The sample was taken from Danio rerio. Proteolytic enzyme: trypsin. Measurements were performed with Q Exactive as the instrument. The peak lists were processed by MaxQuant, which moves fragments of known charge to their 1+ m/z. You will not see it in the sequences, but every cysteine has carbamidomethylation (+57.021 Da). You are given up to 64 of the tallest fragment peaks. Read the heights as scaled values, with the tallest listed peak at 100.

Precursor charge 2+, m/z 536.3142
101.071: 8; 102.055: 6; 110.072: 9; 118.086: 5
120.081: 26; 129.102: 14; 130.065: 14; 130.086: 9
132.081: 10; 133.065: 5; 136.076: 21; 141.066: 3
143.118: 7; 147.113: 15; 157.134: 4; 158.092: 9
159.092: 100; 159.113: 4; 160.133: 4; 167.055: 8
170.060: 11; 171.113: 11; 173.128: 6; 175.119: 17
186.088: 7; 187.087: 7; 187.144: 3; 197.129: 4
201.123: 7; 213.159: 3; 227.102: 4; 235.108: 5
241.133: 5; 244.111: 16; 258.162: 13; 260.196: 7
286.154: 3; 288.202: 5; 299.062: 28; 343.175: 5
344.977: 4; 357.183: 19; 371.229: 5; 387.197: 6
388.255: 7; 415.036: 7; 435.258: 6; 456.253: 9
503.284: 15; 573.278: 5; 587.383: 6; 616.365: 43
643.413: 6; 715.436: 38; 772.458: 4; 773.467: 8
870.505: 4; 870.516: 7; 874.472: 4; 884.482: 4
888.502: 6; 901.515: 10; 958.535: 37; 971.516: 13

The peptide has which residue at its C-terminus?
K, that is, lysine.

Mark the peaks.
mz,ion
101.071,imm Q
129.102,y1-H2O
130.086,y1-NH3
143.118,a2
147.113,y1
159.092,imm W
171.113,b2
213.159,int(VL)
258.162,int(WV-CO)
260.196,y2
286.154,int(WV)
343.175,int(GWV)
371.229,y3-NH3
388.255,y3
503.284,y4
616.365,y5
715.436,y6
884.482,y7-NH3
901.515,y7
958.535,y8

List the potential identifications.
#1 IGWVLDQIK (prob. 0.99)